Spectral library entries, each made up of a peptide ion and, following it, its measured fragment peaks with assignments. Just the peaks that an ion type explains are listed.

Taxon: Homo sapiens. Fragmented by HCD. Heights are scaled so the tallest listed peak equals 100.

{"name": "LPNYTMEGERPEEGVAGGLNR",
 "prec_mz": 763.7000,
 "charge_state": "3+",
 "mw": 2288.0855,
 "mz": [136.076, 158.093, 175.119, 183.150, 184.108, 211.145, 212.103, 250.119, 278.113, 325.186, 362.137, 375.167, 460.257, 476.214, 488.252, 516.292, 587.328, 627.834, 692.352, 692.855, 720.338, 720.865, 726.010, 743.417, 758.029, 776.376, 785.381, 850.906, 872.453, 892.916, 901.431, 974.449, 982.962, 1031.474, 1039.985, 1088.507, 1089.013, 1098.554],
 "height": [5, 2, 8, 18, 4, 14, 40, 9, 5, 7, 2, 20, 11, 3, 4, 11, 11, 14, 3, 3, 27, 48, 70, 11, 15, 3, 32, 55, 11, 4, 100, 4, 63, 9, 73, 16, 27, 16],
 "annotation": ["Imm-Y", "y1-NH3", "y1", "a2", "internal PN-CO", "b2", "internal PN", "internal NY-CO", "internal NY", "b3", "internal TME", "internal PNY", "a4", "internal PNYT", "b4", "y5", "y6", "y12++", "y13++", "y13++ 13C", "b6", "y14++", "y20+++", "y8", "precursor-NH3+++", "y15-H2O++", "y15++", "y16++", "y9", "y17-NH3++", "y17++", "y18-NH3++", "y18++", "y19-NH3++", "y19++", "y20++", "y20++ 13C", "y11"]}
Confidence: 90%